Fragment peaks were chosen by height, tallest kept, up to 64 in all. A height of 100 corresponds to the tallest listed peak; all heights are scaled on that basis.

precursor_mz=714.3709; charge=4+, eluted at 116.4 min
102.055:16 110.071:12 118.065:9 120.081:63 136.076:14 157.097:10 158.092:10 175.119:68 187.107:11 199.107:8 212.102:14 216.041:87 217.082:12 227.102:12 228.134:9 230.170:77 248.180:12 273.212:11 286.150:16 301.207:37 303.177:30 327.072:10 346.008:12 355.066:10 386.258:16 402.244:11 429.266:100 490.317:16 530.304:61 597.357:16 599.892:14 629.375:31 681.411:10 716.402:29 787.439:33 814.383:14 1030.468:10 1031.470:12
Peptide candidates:
1. [TMT6plex]-AQPAPK[TMT6plex]PEPSFSEY[Phospho]ASVQVQR, 90%
Molecular formula: C119[13C]8H199N30[15N]2O40P
Theoretical neutral mass: 2853.4468 Da
Explained intensity: 84%
Cleavages seen: 11 of 20
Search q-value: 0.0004
Residues the ladder does not order: P3-A4, P5-E13
What each peak is:
imm E	102.06
imm F	120.08
imm Y	136.08
y1-NH3	158.09
y1	175.12
internal-SV	187.11
internal-PE-CO	199.11
imm Y(ph)	216.04
internal-SE	217.08
internal-PE	227.10
internal-VQ	228.13
tag ion	230.17
a1	273.21
y2-NH3	286.15
b1	301.21
y2	303.18
y3	402.24
b2	429.27
y4	530.30
b4	597.36
y5	629.38
internal-PK[TMT6plex]PE	681.41
y6	716.40
y7	787.44
y8	1030.47
y8 13C	1031.47

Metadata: Organism: Mus musculus. Sample details: method: TMT labelled, phosphopeptide enrichment, LC-MS/MS; extract: phosphotyrosine enrichment. The protease here was trypsin. The peptide ions were fragmented by HCD.